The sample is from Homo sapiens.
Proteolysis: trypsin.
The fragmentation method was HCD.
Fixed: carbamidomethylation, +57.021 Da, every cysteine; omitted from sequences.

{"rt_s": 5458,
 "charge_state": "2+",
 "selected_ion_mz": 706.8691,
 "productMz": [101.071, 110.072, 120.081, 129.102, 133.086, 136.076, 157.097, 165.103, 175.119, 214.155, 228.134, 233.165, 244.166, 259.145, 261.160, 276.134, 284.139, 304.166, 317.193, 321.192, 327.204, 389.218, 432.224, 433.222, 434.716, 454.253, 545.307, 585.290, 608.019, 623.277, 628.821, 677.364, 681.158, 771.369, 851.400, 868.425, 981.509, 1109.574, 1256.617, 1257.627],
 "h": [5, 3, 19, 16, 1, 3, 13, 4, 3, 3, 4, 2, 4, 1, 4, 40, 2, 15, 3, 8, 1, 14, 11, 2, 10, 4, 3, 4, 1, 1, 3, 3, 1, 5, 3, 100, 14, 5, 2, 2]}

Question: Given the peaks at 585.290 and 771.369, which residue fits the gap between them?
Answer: The difference is 186.079, which corresponds to tryptophan (W), residue mass 186.079.

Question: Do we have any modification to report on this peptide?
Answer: Yes, specifically carbamylation on the N-terminus.

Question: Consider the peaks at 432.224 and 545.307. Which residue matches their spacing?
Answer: The interval measures 113.083 and matches leucine or isoleucine (L/I), residue mass 113.084.

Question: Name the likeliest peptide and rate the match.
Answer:
1) [Carbamyl]-IFQIPWMHAAR - 0.99

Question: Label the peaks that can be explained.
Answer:
- 868.425: y7
- 276.134: int. FQ
- 120.081: imm. F
- 129.102: a1
- 304.166: b2
- 389.218: int. FQI
- 981.509: y8
- 157.097: b1
- 432.224: b3
- 434.716: y7²⁺
- 101.071: imm. Q
- 1109.574: y9
- 771.369: y6
- 585.290: y5
- 454.253: y4
- 110.072: imm. H
- 175.119: y1
- 851.400: y7-NH3
- 545.307: b4
- 628.821: y10²⁺
- 317.193: y3
- 284.139: int. PW
- 623.277: int. PWMHA

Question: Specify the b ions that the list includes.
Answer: b1, b2, b3 and b4.

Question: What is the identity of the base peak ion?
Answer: The signal at m/z 868.425 is annotated y7: the last 7 residues (PWMHAAR), charge 1+.

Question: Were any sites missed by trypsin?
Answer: Count: 0.

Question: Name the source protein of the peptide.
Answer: Interferon regulatory factor 2 (IRF2, P14316), residues 33 to 43.